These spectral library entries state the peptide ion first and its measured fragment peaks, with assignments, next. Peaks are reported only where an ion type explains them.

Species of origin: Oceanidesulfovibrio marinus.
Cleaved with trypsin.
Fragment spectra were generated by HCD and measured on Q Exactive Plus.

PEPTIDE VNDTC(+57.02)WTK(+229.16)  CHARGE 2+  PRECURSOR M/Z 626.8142
BEGIN PEAKS
376.275, 100 [y1]
477.323, 75 [y2]
663.402, 59 [y3]
230.170, 41 [whole tag]
823.432, 34 [y4]
214.118, 22 [b2]
329.145, 17 [b3]
1039.507, 13 [y6]
133.043, 12 [immonium C(cam)]
924.482, 9 [y5]
430.192, 9 [b4]
END PEAKS
ID confidence: near certain

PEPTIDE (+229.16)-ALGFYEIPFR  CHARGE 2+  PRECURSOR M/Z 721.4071
BEGIN PEAKS
910.485, 100 [b6]
532.323, 100 [y4]
175.119, 88 [y1]
301.206, 82 [b1]
230.170, 82 [whole tag]
402.212, 76 [y3-17]
419.239, 47 [y3]
1023.570, 45 [b7]
414.291, 42 [b2]
1028.519, 35 [y8]
1141.603, 34 [y9]
273.212, 34 [a1]
618.380, 34 [b4]
781.444, 24 [b5]
471.312, 22 [b3]
136.075, 19 [immonium Y]
217.133, 17 [internal PF-28]
245.128, 16 [internal PF]
386.295, 13 [a2]
882.491, 12 [a6]
305.160, 12 [y2-17]
120.081, 12 [immonium F]
824.428, 11 [y6]
971.495, 11 [y7]
590.386, 9 [a4]
102.055, 8 [immonium E]
158.092, 8 [y1-17]
995.576, 8 [a7]
END PEAKS
ID confidence: near certain